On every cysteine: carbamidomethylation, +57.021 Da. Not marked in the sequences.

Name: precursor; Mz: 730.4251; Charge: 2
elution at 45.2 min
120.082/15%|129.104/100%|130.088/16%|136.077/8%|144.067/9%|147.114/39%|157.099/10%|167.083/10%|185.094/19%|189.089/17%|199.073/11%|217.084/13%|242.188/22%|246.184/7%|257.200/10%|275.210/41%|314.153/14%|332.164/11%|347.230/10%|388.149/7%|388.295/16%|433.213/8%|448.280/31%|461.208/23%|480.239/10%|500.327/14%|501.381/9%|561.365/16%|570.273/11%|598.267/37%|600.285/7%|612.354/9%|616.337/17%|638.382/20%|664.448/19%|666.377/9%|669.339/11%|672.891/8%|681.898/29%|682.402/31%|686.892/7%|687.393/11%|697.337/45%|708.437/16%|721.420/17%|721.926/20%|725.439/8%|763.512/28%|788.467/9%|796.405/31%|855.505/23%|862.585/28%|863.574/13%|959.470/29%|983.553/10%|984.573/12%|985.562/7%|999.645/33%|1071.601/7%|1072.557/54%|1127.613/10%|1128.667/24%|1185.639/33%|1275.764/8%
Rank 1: PSFEHVVYLLKK [confident, 99%]
PTMs: none
Elemental formula: C71H110N16O17
Monoisotopic mass: 1458.8235 Da
Error: +8.3 ppm
Matched intensity: 73%
Bond coverage: 11 of 11
Source protein: Disintegrin and metalloproteinase domain-containing protein 30 (ADAM30, Q9UKF2)
Protein's organism: Homo sapiens
Neutral mass: 1458.836 Da
Marked peaks: y1+ = 147.114; y2+ = 275.210; y3+ = 388.295; y4+ = 501.381; y5+ = 664.448; y6+ = 763.512; y7+ = 862.585; y8+ = 999.645; y8++ = 500.327; y10+ = 1275.764; y10++ = 638.382; y11++ = 681.898; b2+ = 185.094; b3+ = 332.164; b4+ = 461.208; b5+ = 598.267; b6+ = 697.337; b7+ = 796.405; b8+ = 959.470; b8++ = 480.239; b9+ = 1072.557; b10+ = 1185.639; y1-H2O+ = 129.104; y1-NH3+ = 130.088; y2-H2O+ = 257.200; y11-H2O++ = 672.891; b2-H2O+ = 167.083; b3-H2O+ = 314.153; a2+ = 157.099; a4+ = 433.213; a5+ = 570.273; a6+ = 669.339; prec-H2O++ = 721.420; internal-LK = 242.188; immonium F = 120.082; immonium Y = 136.077; y11++ 13C = 682.402; prec-H2O++ 13C = 721.926

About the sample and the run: The analysed material came from Homo sapiens. Tandem mass spectra were obtained by HCD.